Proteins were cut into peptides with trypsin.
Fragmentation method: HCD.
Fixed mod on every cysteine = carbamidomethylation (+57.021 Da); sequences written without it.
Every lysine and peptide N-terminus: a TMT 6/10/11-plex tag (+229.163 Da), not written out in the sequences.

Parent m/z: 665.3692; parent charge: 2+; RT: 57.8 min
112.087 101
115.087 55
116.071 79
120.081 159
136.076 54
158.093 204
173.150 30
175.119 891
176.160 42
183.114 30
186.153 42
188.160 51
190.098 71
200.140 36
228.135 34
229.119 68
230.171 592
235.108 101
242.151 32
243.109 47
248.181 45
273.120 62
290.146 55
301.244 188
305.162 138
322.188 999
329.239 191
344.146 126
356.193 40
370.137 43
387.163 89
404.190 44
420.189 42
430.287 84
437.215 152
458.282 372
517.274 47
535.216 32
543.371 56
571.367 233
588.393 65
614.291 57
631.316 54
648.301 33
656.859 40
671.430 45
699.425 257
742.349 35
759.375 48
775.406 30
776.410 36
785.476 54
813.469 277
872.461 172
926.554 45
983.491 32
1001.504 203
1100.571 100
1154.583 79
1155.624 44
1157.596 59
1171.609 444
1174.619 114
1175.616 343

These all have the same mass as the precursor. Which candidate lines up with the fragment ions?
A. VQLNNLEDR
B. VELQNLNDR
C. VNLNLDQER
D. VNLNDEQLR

(B)
Ion matches (b and y): 5 for A, 15 for B, 4 for C and 4 for D.

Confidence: very strong, 99%
Ions assigned:
112.087,imm R-NH3
158.093,y1-NH3+
175.119,y1+
200.140,int. NL-CO
228.135,int. NL
230.171,cleaved tag
242.151,int. LQ
243.109,int. QN
273.120,y2-NH3+
290.146,y2+
301.244,a1+
329.239,b1+
356.193,int. LQN
387.163,y3-NH3+
404.190,y3+
430.287,a2+
458.282,b2+
517.274,y4+
543.371,a3+
571.367,b3+
614.291,y5-NH3+
631.316,y5+
656.859,p-NH3++
671.430,a4+
699.425,b4+
742.349,y6-NH3+
759.375,y6+
785.476,a5+
813.469,b5+
872.461,y7+
926.554,b6+
983.491,y8-H2O+
1001.504,y8+
1155.624,b8+